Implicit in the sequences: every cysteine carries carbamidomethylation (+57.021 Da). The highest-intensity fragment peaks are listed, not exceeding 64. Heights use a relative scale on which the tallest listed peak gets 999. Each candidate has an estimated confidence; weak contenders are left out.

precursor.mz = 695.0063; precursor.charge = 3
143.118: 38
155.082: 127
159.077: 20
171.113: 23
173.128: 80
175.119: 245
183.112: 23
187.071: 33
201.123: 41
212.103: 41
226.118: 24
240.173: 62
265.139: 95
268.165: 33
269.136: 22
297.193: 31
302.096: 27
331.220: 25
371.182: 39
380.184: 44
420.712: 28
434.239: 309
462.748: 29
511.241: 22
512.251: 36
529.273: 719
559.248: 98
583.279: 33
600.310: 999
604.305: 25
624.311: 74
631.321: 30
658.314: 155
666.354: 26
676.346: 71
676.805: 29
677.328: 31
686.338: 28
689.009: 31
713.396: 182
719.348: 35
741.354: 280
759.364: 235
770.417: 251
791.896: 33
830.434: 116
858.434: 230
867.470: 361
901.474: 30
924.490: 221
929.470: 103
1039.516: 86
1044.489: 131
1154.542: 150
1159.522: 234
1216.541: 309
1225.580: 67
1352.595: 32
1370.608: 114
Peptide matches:
1. TRDGEVTVADDGPGIAPQER: almost certain
Formula: C85H139N27O34
Mass error: -0.3 ppm
Share of listed intensity explained: 92%
Protein: histidine kinase (FRAAL1851, Q0RPM9)
Residues: 383-402
Order not shown by the fragments: T1-E5, P17-E19
Peaks accounted for:
internal-VA-CO	143.12
internal-GP	155.08
internal-GE-CO	159.08
internal-VA	171.11
internal-VT-CO	173.13
y1	175.12
internal-VT-H2O	183.11
internal-GE	187.07
internal-VT	201.12
internal-GPG	212.10
internal-PQ	226.12
y4^2	265.14
internal-PGI	268.17
internal-DGE	302.10
b7-H2O^2	371.18
b7^2	380.18
b8-H2O^2	420.71
y8^2	434.24
y9^2	462.75
y4-NH3	512.25
y4	529.27
b5	559.25
y5-NH3	583.28
y5	600.31
b6	658.31
b14-H2O^2	676.81
parent-H2O^3	689.01
y6	713.40
b7-H2O	741.35
b7	759.36
y7	770.42
a8	830.43
b8	858.43
y8	867.47
a9	901.47
y9	924.49
b9	929.47
y10	1039.52
b10	1044.49
y11	1154.54
b11	1159.52
b12	1216.54
y12	1225.58
b14	1370.61

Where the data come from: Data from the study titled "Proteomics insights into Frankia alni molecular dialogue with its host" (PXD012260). Sample origin: Frankia alni ACN14a. Sample conditions: strain: ACN14a. Digested with trypsin. What were the spectra measured on? Q Exactive.